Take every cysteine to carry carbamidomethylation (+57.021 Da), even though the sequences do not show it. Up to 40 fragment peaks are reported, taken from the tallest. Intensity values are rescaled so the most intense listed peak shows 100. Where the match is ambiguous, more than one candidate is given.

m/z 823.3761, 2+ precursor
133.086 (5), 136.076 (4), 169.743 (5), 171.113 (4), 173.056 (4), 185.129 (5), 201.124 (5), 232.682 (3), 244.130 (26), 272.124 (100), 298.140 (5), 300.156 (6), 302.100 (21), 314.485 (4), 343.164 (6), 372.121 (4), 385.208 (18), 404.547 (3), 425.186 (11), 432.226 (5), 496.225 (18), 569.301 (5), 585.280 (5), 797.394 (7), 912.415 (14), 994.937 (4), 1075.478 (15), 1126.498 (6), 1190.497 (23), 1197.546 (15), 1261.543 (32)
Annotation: 425.186 [y3 +MM(+15.99)K], 496.225 [y4 +A], 797.394 [y7 +TTV], 912.415 [y8 +D], 1075.478 [y9 +Y], 1190.497 [y10 +D], 1261.543 [y11 +A], 173.056 [b2 +DG], 272.124 [b3 +V], 385.208 [b4 +I], 432.226 [y4-64], 1197.546 [y11-64], 244.130 [a3], 171.113 [VA internal], 185.129 [IA internal], 201.124 [TV internal], 300.156 [IAD internal], 136.076 [Y immonium]
Putative peptide: DGVIADYDTTVAMM(+15.99)K [55%] or DGVIADYDTTVAM(+15.99)MK [40%]
Too few site-determining ions to place the modification firmly.

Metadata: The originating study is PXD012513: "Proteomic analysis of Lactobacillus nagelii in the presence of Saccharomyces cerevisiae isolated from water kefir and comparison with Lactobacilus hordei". Sample conditions: organism: Liquorilactobacillus hordei; strain: TMW 1.1822; material: whole culture cells; treatment: none (single culture); time: 10 hour; medium: water kefir medium. Protease used: trypsin. MS/MS on Q Exactive HF, fragmentation by HCD.